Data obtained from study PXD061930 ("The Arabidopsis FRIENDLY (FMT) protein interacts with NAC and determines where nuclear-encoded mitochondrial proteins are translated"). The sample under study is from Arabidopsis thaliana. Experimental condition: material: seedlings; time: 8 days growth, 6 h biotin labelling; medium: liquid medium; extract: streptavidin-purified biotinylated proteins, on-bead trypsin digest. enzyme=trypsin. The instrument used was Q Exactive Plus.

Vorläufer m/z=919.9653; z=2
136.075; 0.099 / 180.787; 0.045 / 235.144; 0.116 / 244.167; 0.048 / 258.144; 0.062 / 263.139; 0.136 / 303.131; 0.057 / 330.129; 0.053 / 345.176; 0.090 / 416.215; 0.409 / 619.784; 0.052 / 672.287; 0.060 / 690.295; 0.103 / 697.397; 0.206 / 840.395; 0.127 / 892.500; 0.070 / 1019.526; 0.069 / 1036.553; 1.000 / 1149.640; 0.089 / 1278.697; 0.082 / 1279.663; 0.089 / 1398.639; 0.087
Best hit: SGLSTDEIPNQPAERPK (prob. 90%)
Monoisotopic mass: 1837.9170 Da; Error: -0.5 ppm; Intensity explained: 57%; Order not shown by the fragments: S1-L3, T5-D6, P9-Q11, P12-R15, P16-K17
Peak annotations: 1036.553 is y(9), 697.397 is y(6), 690.295 is b(7), 345.176 is b(4), 1149.640 is y(10), 1278.697 is y(11), 1019.526 is y(9)-NH3, 258.144 is b(3), 672.287 is b(7)-H2O, 244.167 is y(2)